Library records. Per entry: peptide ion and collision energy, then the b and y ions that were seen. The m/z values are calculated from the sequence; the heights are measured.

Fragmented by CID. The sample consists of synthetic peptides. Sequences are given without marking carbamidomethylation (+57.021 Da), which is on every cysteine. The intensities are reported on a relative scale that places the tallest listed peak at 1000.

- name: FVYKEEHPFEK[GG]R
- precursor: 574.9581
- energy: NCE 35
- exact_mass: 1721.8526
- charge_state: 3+
#mass/charge | intensity | label
247.144 | 50 | b2
395.714 | 590 | y5++
410.207 | 20 | b3
417.257 | 140 | y2
464.243 | 30 | y6++
467.227 | 90 | b7++
515.753 | 20 | b8++
528.765 | 100 | y7++
538.302 | 20 | b4
546.299 | 310 | y3
589.287 | 10 | b9++
593.286 | 80 | y8++
653.809 | 80 | b10++
657.333 | 150 | y9++
667.345 | 60 | b5
693.368 | 70 | y4
738.865 | 1000 | y10++
774.878 | 10 | b11++
788.399 | 60 | y11++
790.421 | 200 | y5
796.388 | 30 | b6
927.480 | 10 | y6
933.446 | 210 | b7

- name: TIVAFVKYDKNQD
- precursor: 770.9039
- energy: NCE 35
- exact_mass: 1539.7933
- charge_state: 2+
#mass/charge | intensity | label
262.103 | 50 | y2
314.207 | 140 | b3
376.146 | 90 | y3
385.245 | 160 | b4
455.717 | 140 | y7++
504.241 | 240 | y4
505.251 | 60 | y8++
532.313 | 160 | b5
578.785 | 80 | y9++
583.334 | 40 | b10++
614.304 | 350 | y10++
619.268 | 210 | y5
631.381 | 360 | b6
640.356 | 120 | b11++
663.838 | 1000 | y11++
704.385 | 420 | b12++
720.380 | 80 | y12++
782.332 | 290 | y6
910.427 | 600 | y7
922.540 | 160 | b8
1009.495 | 450 | y8
1037.567 | 290 | b9
1156.563 | 380 | y9
1165.662 | 320 | b10
1227.600 | 240 | y10
1279.704 | 100 | b11
1326.669 | 140 | y11

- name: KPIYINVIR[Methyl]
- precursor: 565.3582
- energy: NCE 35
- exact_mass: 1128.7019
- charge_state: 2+
#mass/charge | intensity | label
189.135 | 40 | y1
226.155 | 90 | b2
302.219 | 30 | y2
339.239 | 60 | b3
401.287 | 30 | y3
452.784 | 10 | y7++
501.311 | 1000 | y8++
502.302 | 90 | b4
515.330 | 180 | y4
615.386 | 70 | b5
628.414 | 270 | y5
729.429 | 10 | b6
791.477 | 850 | y6
828.498 | 30 | b7
904.561 | 460 | y7
941.582 | 100 | b8
1001.614 | 740 | y8

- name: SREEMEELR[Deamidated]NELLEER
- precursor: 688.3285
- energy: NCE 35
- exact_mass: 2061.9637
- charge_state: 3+
#mass/charge | intensity | label
244.140 | 70 | b2
304.162 | 310 | y2
330.190 | 20 | y5++
373.183 | 30 | b3
381.658 | 10 | b6++
394.711 | 10 | y6++
433.204 | 1000 | y3
446.179 | 70 | b7++
451.733 | 170 | y7++
502.226 | 50 | b4
502.721 | 380 | b8++
530.275 | 210 | y8++
546.288 | 850 | y4
581.264 | 240 | b9++
586.817 | 130 | y9++
633.266 | 130 | b5
638.285 | 260 | b10++
651.338 | 50 | y10++
659.372 | 840 | y5
702.807 | 590 | b11++
715.860 | 50 | y11++
759.349 | 740 | b12++
762.309 | 170 | b6
781.380 | 20 | y12++
788.415 | 250 | y6
815.891 | 920 | b13++
880.412 | 500 | b14++
891.351 | 380 | b7
902.458 | 670 | y7
910.423 | 120 | y14++
944.933 | 310 | b15++
988.473 | 10 | y15++
1004.435 | 300 | b8
1059.543 | 100 | y8
1161.521 | 100 | b9
1172.627 | 10 | y9
1275.563 | 20 | b10

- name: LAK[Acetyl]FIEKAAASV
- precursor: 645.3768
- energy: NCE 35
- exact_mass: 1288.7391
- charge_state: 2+
#mass/charge | intensity | label
205.118 | 130 | y2
276.155 | 70 | y3
347.193 | 20 | y4
355.234 | 130 | b3
418.230 | 10 | y5
472.284 | 70 | b8++
502.302 | 90 | b4
507.803 | 300 | b9++
543.321 | 660 | b10++
546.325 | 50 | y6
553.316 | 110 | y10++
586.837 | 1000 | b11++
588.835 | 20 | y11++
615.386 | 150 | b5
675.367 | 80 | y7
744.429 | 140 | b6
788.451 | 80 | y8
872.524 | 30 | b7
935.520 | 150 | y9
943.561 | 120 | b8
1014.598 | 430 | b9
1085.635 | 590 | b10

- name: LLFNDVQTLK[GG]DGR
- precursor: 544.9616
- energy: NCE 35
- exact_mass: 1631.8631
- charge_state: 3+
#mass/charge | intensity | label
227.175 | 70 | b2
232.140 | 20 | y2
347.167 | 20 | y3
402.222 | 20 | y6++
466.251 | 20 | y7++
515.786 | 30 | y8++
573.299 | 20 | y9++
589.305 | 40 | y4
603.314 | 10 | b5
630.321 | 80 | y10++
701.372 | 20 | b11++
702.382 | 20 | b6
703.855 | 1000 | y11++
760.397 | 40 | y12++
803.437 | 20 | y6
931.496 | 20 | y7

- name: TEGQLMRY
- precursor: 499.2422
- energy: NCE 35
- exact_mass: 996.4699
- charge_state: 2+
#mass/charge | intensity | label
182.081 | 50 | y1
231.098 | 410 | b2
288.119 | 40 | b3
338.182 | 220 | y2
384.197 | 10 | y6++
408.705 | 180 | b7++
416.178 | 110 | b4
448.718 | 20 | y7++
469.223 | 330 | y3
529.262 | 90 | b5
582.307 | 300 | y4
660.302 | 50 | b6
710.365 | 60 | y5
767.387 | 1000 | y6
816.403 | 110 | b7
896.429 | 10 | y7

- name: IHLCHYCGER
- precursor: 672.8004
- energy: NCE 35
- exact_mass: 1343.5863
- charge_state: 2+
#mass/charge | intensity | label
251.150 | 270 | b2
304.162 | 30 | y2
331.166 | 80 | b5++
342.642 | 50 | y5++
361.183 | 60 | y3
364.234 | 310 | b3
411.172 | 130 | y6++
412.697 | 40 | b6++
491.187 | 50 | y7++
492.713 | 20 | b7++
521.214 | 200 | y4
524.265 | 130 | b4
547.729 | 240 | y8++
585.745 | 200 | b9++
616.258 | 1000 | y9++
661.324 | 290 | b5
684.277 | 210 | y5
821.336 | 360 | y6
824.387 | 120 | b6
981.367 | 650 | y7
984.418 | 70 | b7
1041.439 | 20 | b8
1094.451 | 800 | y8
1170.482 | 110 | b9
1231.510 | 10 | y9

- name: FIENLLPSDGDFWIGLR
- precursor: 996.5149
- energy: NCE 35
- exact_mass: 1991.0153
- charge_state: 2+
#mass/charge | intensity | label
345.224 | 30 | y3
458.309 | 30 | y4
504.245 | 20 | b4
583.285 | 10 | y10++
617.329 | 100 | b5
644.388 | 30 | y5
730.413 | 240 | b6
791.456 | 30 | y6
866.439 | 20 | y15++
963.505 | 50 | y8
1078.532 | 20 | y9
1165.564 | 20 | y10
1201.573 | 10 | b11
1262.616 | 1000 | y11
1375.700 | 140 | y12
1647.805 | 20 | b14

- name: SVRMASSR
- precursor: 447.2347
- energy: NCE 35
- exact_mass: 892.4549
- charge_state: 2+
#mass/charge | intensity | label
175.119 | 365 | y1
187.108 | 154 | b2
262.151 | 77 | y2
273.147 | 19 | b5++
276.134 | 19 | y5++
316.663 | 58 | b6++
343.209 | 346 | b3
349.183 | 231 | y3
354.185 | 250 | y6++
360.179 | 154 | b7++
403.719 | 173 | y7++
420.220 | 673 | y4
474.249 | 96 | b4
545.286 | 308 | b5
551.261 | 1000 | y5
632.318 | 289 | b6
707.362 | 19 | y6
719.350 | 539 | b7

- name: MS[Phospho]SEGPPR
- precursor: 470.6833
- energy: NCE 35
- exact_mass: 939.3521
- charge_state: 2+
#mass/charge | intensity | label
175.119 | 70 | y1
213.627 | 10 | y4++
272.172 | 30 | y2
299.046 | 250 | b2
321.664 | 50 | y6++
369.224 | 610 | y3
386.078 | 30 | b3
405.163 | 50 | y7++
426.246 | 1000 | y4
515.121 | 360 | b4
555.289 | 190 | y5
572.142 | 150 | b5
642.321 | 440 | y6
669.195 | 20 | b6
766.248 | 30 | b7
809.319 | 290 | y7

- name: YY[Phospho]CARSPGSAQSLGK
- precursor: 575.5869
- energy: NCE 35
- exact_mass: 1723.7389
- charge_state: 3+
#mass/charge | intensity | label
204.134 | 30 | y2
302.177 | 10 | y6++
317.218 | 30 | y3
345.693 | 30 | y7++
374.203 | 20 | y8++
397.638 | 100 | b5++
404.250 | 60 | y4
407.100 | 150 | b2
422.730 | 180 | y9++
441.154 | 130 | b6++
466.246 | 70 | y10++
489.681 | 70 | b7++
518.191 | 180 | b8++
532.309 | 110 | y5
544.296 | 240 | y11++
561.707 | 60 | b9++
567.131 | 1000 | b3
597.226 | 30 | b10++
603.346 | 50 | y6
638.168 | 20 | b4
659.830 | 540 | y13++
661.255 | 80 | b11++
690.378 | 80 | y7
704.771 | 40 | b12++
747.400 | 100 | y8
761.313 | 30 | b13++
781.345 | 240 | y14++
789.824 | 40 | b14++
794.269 | 30 | b5
844.452 | 80 | y9
881.301 | 50 | b6
931.484 | 70 | y10
978.354 | 20 | b7